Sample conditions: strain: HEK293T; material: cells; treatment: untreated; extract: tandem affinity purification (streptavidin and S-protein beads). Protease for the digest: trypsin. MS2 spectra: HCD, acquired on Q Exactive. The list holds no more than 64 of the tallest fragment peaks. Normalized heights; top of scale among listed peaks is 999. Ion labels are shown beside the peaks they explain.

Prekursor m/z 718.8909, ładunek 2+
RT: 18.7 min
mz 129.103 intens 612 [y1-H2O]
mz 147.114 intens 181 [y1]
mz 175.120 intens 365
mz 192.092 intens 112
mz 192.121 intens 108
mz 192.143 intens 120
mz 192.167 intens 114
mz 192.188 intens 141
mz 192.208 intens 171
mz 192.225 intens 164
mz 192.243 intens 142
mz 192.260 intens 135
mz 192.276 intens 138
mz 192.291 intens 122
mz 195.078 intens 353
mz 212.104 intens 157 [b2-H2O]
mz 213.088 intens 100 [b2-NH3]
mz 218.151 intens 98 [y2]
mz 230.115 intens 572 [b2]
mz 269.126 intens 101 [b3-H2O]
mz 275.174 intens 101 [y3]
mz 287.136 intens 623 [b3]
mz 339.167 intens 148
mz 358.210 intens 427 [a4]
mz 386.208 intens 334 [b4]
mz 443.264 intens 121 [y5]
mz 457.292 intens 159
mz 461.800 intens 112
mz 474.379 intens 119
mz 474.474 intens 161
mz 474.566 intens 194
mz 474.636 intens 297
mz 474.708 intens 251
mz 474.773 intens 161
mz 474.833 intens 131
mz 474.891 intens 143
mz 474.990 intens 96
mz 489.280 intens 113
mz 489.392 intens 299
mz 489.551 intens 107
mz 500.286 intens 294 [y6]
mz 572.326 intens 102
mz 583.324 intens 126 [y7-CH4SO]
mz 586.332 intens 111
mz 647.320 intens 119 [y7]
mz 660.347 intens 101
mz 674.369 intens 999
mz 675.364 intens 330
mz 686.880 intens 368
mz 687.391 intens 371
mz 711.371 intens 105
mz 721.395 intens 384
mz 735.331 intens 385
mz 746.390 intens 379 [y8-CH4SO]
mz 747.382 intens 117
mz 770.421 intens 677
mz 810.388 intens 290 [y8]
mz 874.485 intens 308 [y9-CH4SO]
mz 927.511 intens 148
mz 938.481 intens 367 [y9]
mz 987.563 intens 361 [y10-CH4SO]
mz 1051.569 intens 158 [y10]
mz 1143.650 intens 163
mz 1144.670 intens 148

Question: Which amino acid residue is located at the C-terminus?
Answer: Lysine (K)

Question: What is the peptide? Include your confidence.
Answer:
* TQGVIKYM(+15.99)GPAGAK - almost certain

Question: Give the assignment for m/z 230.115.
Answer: Peak at m/z 230.115, assigned b2: the first 2 residues (TQ), charge 1+.

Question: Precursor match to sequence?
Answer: The expected m/z is 718.8819, making the error +12.5 ppm.